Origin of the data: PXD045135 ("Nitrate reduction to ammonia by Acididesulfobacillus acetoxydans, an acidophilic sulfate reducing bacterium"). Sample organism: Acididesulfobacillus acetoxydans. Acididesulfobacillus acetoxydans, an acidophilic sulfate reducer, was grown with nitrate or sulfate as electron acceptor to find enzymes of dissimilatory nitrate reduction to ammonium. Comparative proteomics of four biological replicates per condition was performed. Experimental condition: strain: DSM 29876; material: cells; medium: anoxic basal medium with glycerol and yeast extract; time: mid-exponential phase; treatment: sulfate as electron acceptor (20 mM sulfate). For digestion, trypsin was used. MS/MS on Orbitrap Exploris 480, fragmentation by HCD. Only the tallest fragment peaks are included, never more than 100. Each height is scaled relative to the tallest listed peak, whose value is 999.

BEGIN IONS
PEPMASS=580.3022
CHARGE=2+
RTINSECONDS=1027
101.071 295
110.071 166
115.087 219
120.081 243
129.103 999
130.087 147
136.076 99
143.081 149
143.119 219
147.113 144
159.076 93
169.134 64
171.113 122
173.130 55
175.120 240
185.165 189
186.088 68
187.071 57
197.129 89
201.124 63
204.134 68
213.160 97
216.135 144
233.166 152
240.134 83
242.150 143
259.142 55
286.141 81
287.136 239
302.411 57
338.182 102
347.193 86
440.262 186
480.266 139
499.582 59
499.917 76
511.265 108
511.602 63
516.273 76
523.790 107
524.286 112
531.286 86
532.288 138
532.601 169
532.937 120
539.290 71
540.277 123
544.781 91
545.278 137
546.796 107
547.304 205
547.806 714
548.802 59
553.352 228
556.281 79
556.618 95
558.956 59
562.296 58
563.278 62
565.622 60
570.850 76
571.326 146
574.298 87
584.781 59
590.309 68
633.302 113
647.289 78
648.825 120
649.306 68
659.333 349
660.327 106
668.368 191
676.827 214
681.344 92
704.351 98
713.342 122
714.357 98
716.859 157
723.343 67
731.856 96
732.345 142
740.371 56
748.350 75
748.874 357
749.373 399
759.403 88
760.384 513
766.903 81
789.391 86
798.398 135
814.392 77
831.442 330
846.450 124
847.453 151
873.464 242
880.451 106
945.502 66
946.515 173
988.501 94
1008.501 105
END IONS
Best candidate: TGQLTGGPSWR - strong, 90%
Molecular formula: C50H78N16O16 | Calculated monoisotopic mass: 1158.5782 Da | Backbone bonds with an ion: 6 of 10 | Protein: tRNA-dihydrouridine synthase (DEACI_0559, A0A8S0Y1T3) | Location: 243-253 | Precursor neutral mass: 1158.590 Da | Order taken from the database: T1-G2, P8-W10
Explained peaks: y1 (175.120); y4 (545.278); y6 (659.333); y7 (760.384); y8 (873.464); b2 (159.076); b3 (287.136); b6-18 (540.277); a3 (259.142); immonium Q (101.071)